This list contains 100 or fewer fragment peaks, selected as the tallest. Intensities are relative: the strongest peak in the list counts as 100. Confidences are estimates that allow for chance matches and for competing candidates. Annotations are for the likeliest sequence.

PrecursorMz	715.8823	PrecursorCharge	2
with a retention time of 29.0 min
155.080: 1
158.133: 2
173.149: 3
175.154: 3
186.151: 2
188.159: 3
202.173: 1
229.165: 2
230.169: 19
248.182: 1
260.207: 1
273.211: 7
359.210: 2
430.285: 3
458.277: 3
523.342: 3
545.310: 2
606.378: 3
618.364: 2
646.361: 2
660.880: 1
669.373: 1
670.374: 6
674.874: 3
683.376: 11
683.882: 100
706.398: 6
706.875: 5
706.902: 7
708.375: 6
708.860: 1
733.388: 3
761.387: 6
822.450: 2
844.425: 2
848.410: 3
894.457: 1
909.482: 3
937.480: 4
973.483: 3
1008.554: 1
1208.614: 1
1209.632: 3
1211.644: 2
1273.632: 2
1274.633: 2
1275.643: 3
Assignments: y2 +FK[+229.1629] at 523.342, y3 +M[+15.9949] at 670.374, y6 +STD at 973.483, b1 +[+229.1629]-E at 359.210, b2 +V at 458.277, b3 +S at 545.310, b4 +T at 646.361, b5 +D at 761.387, y3-CH4SO at 606.378, y5-CH4SO at 822.450, y6-CH4SO at 909.482, y7-CH4SO at 1008.554, b6-CH4SO at 844.425, a2 at 430.285, a4 at 618.364, a5 at 733.388, parent-CH4SO++ at 683.882, parent-H2O++ at 706.875, intact tag at 230.169
Assignment: [+229.1629]-EVSTDM[+15.9949]FK[+229.1629]
Confidence: fairly high
Lower-ranked matches: none in contention
PTMs: a TMT 6/10/11-plex tag on the N-terminus, oxidation on M6 and a TMT 6/10/11-plex tag on K8; Formula: C57[13C]8H105N11[15N]2O20S; Monoisotopic mass: 1429.7529 Da; Precursor mass error: -2.0 ppm; Cleavages seen: 6 of 7; Source protein: Non-canonical E2 ubiquitin-conjugating enzyme C-terminal domain-containing protein (HaLaN_08662, A0A699YRN1); Order not shown by the fragments: F7-K8

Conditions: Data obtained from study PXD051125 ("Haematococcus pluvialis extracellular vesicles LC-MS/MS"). The study profiles the proteins of extracellular vesicles isolated from the culture medium of the microalga Haematococcus pluvialis at three growth stages (green vegetative motile, green nonmotile, red nonmotile cyst), grown under high light and sodium acetate stress. Two biological replicates per stage were TMT-labelled, pooled, and fractionated by HPLC before LC-MS/MS. The sample was digested using trypsin.